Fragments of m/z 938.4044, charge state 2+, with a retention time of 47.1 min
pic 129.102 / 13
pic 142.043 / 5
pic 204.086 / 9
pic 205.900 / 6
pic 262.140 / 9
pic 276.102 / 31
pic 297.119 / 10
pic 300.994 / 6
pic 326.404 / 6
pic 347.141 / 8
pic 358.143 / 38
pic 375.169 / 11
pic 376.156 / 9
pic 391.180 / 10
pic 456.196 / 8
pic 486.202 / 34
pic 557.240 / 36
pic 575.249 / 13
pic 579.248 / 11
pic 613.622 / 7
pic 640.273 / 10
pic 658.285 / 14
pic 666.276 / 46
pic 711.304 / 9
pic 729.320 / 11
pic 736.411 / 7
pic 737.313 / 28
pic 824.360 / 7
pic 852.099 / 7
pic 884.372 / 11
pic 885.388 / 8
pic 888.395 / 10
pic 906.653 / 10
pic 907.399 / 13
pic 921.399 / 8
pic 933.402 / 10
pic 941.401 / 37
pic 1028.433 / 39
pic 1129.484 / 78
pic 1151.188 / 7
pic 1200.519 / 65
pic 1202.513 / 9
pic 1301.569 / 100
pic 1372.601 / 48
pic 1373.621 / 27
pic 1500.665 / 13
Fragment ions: 129.102 y1-H2O | 262.140 y2 | 276.102 int. M[Oxidation]Q | 347.141 int. M[Oxidation]QA | 358.143 b3-H2O | 375.169 int. VM[Oxidation]Q | 376.156 b3 | 391.180 y3 | 486.202 b4-H2O | 557.240 b5-H2O | 575.249 b5 | 579.248 y5 | 658.285 b6-H2O | 666.276 y6 | 729.320 b7-H2O | 737.313 y7 | 824.360 y16^2 | 884.372 y8 | 941.401 y9 | 1028.433 y10 | 1129.484 y11 | 1200.519 y12 | 1301.569 y13 | 1372.601 y14 | 1500.665 y15
Matches:
#1 EVM[Oxidation]QATATSGFASGMEDK: 0.90
Modified residues: oxidation on M3
Intensity explained: 79%
Taxon: Homo sapiens
Order not shown by the fragments: E1-V2, G14-M15, D17-K18

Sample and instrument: Species: Homo sapiens. Recorded for this sample: strain: U2OS; extract: His10-SUMO-2 conjugate purification (denaturing). The proteins were cleaved with trypsin. Fragmentation = HCD.